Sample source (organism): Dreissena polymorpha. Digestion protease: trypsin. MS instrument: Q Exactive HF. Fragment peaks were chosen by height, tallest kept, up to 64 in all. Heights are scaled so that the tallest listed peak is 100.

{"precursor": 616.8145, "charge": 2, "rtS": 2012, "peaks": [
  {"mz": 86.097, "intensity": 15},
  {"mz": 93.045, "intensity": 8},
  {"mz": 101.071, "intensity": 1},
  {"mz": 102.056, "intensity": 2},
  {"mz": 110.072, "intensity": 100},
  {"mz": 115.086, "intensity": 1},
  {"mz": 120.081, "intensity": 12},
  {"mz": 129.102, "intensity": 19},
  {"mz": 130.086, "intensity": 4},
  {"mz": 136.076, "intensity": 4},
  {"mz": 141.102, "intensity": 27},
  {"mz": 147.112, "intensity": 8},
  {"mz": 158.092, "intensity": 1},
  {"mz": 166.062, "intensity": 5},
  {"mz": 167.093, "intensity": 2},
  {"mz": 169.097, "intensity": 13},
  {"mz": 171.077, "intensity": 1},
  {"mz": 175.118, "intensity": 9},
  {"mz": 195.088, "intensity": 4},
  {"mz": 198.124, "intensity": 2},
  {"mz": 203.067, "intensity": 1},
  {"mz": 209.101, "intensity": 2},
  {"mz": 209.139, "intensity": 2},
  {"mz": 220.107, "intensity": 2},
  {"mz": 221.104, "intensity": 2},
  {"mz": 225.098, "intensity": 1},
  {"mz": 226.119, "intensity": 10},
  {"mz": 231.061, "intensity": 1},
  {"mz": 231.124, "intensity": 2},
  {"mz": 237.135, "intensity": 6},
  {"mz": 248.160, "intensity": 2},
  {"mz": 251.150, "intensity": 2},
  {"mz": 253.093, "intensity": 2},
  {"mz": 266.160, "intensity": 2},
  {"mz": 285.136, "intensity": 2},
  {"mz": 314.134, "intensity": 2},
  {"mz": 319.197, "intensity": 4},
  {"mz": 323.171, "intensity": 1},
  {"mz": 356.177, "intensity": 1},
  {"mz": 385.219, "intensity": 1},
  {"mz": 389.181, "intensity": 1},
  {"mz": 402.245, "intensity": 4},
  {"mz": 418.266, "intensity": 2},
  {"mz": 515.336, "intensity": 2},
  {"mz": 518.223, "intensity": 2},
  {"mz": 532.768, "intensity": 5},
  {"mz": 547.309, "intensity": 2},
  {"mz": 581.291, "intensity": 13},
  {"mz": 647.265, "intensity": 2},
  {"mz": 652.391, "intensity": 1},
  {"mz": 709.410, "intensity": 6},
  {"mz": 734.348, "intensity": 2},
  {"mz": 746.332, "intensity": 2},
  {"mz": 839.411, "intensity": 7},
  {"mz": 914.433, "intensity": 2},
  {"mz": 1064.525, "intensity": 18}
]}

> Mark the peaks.
y(1)+ +K = 147.112 | y(2)+ +T = 248.160 | y(3)+ +A = 319.197 | y(4)+ +V = 418.266 | y(5)+ +E = 547.309 | y(7)+ +YE = 839.411 | y(9)+ +PQ = 1064.525 | y(9)++ = 532.768 | y(10)++ +P = 581.291 | b(2)+ +AP = 169.097 | b(8)+ = 914.433 | y(1)-H2O+ = 129.102 | y(1)-NH3+ = 130.086 | a(2)+ = 141.102 | internal PPQ = 323.171 | internal PQY = 389.181 | internal PQYE = 518.223 | internal PQYEE = 647.265 | internal PQYEEV = 746.332 | Imm-Q = 101.071 | Imm-E = 102.056 | Imm-Y = 136.076

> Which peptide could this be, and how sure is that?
{"APPQYEEVATK": "high"}

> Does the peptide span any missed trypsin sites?
Count: 0.